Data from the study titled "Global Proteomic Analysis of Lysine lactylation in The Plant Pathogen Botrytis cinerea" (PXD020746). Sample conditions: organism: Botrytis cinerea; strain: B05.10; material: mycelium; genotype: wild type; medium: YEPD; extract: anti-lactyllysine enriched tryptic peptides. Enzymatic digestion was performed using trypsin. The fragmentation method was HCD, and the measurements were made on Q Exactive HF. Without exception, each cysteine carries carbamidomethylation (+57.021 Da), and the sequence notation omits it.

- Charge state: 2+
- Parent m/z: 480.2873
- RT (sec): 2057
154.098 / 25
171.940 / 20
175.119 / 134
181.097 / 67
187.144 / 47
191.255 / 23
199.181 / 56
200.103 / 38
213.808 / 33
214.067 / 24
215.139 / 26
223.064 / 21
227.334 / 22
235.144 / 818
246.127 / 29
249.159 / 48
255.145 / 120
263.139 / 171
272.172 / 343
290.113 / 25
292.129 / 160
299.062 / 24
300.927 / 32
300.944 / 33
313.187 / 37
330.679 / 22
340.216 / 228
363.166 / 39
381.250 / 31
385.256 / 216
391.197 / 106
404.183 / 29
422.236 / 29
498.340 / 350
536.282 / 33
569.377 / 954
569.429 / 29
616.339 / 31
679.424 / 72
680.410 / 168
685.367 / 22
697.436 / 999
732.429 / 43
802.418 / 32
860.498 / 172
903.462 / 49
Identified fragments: 175.119 is y1, 200.103 is int. QA, 235.144 is a2, 255.145 is y2-NH3, 263.139 is b2, 272.172 is y2, 292.129 is int. YQ, 313.187 is int. QAL, 363.166 is int. YQA, 385.256 is y3, 391.197 is b3, 422.236 is y7-NH3²⁺, 498.340 is y4, 569.377 is y5, 680.410 is y6-NH3, 697.436 is y6, 860.498 is y7
First choice: VYQALLPR
Estimated confidence: 99%
Theoretical neutral mass: 958.5600 Da | Precursor mass error: +0.0 ppm | Matched intensity: 81% | Cleavages seen: 7 of 7 | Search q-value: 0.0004 | Observed mass: 958.560 Da | Order not fixed by the main ion series: none